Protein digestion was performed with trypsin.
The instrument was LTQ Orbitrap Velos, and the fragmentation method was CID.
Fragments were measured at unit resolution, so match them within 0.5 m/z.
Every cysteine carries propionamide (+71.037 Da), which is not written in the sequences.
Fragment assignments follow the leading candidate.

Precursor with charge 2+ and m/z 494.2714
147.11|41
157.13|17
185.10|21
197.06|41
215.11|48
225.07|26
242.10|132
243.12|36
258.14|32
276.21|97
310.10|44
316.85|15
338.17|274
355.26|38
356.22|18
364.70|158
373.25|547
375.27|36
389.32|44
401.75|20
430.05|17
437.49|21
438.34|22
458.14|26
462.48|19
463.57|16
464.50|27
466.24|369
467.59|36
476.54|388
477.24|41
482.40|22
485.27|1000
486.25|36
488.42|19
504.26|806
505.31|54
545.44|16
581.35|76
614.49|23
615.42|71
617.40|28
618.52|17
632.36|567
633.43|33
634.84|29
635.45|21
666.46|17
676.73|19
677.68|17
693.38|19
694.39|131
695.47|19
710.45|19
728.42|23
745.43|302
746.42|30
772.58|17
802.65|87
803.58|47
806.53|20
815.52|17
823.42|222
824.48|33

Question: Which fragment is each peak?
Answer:
147.11 → y1 +K
276.21 → y2 +E
389.32 → y3 +I
504.26 → y4 +D
632.36 → y5 +Q
745.43 → y6 +L
373.25 → y6²⁺
258.14 → y2-H2O
615.42 → y5-NH3
728.42 → y6-NH3
225.07 → b2-H2O
338.17 → b3-H2O
466.24 → b4-H2O
581.35 → b5-H2O
694.39 → b6-H2O
823.42 → b7-H2O
215.11 → a2
485.27 → p-H2O²⁺
505.31 → y4 13C
633.43 → y5 13C
746.42 → y6 13C

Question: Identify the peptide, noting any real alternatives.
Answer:
  EILQDIEK (99%)

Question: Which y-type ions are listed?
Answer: y1, y2, y3, y4, y5 and y6.